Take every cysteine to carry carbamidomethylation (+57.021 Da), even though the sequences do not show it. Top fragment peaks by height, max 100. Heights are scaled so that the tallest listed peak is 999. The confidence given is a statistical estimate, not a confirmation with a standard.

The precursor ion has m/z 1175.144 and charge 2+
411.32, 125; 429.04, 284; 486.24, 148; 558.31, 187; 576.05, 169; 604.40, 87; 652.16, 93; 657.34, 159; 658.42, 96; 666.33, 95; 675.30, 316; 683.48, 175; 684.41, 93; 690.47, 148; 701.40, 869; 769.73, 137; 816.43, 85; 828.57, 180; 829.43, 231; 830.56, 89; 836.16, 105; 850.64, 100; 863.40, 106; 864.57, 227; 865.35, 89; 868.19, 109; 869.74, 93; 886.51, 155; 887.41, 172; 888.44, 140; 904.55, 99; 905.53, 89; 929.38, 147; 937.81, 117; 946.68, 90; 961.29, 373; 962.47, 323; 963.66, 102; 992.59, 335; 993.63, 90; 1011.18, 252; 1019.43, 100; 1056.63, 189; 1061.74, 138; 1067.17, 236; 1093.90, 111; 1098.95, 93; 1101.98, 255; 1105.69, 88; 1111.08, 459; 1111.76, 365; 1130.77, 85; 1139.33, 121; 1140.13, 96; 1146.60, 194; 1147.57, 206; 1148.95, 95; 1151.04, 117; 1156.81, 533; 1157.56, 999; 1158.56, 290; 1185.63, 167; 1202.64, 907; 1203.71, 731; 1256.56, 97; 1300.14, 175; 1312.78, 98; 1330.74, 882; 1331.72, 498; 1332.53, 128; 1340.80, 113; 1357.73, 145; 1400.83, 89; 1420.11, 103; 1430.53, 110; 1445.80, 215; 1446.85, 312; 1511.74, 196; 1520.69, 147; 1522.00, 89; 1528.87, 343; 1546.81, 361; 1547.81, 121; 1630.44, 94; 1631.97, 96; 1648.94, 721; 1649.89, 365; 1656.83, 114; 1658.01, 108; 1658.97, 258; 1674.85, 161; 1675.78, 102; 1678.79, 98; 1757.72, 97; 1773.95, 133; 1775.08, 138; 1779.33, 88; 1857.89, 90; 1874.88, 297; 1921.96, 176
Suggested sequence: ESLVFVQTDKPIYKPEQTVK
Estimated probability: 0.99
Alternatives: none close
Mods: none
Molecular formula: C108H173N25O33
Monoisotopic mass: 2348.2628 Da
Explained intensity: 53%
Bond coverage: 15 of 19
Protein's organism: Bos taurus
Neutral mass: 2348.273 Da
Order not fixed by the main ion series: L3-V4, Q17-K20
Marked peaks:
ion	m/z
b4-H2O	411.32
b4	429.04
b5-H2O	558.31
y5	604.40
b6-H2O	657.34
b6	675.30
y6	701.40
y7	829.43
y7+i	830.56
b8-H2O	886.51
b8-NH3 or y15²⁺	887.41
b8	904.55
y16²⁺	961.29
y8	992.59
y8+i	993.63
b9	1019.43
y18²⁺	1067.17
y9	1105.69
y19²⁺	1111.08
b10	1147.57
y10-NH3	1185.63
y10	1202.64
y10+i	1203.71
y11-H2O	1312.78
y11	1330.74
y11+i	1331.72
b12	1357.73
y12	1445.80
b13	1520.69
y13	1546.81
y13+i	1547.81
b14	1648.94
b14+i	1649.89
y14-H2O	1656.83
y14-H2O+i	1658.01
y14	1674.85
y14+i	1675.78
y15	1773.95
y15+i	1775.08
b16-NH3	1857.89
b16	1874.88

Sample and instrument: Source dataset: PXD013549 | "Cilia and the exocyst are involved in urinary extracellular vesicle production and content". Sample: Canis lupus familiaris. Experimental condition: strain: MDCK; material: extracellular vesicles from conditioned medium; medium: MEM with 5% exosome-depleted FBS; extract: ultracentrifugation pellet, tryptic digest. The peptides come from proteins digested with trypsin. Data were collected on LTQ Orbitrap Elite. MS2 resolution: low (0.5 m/z tolerance).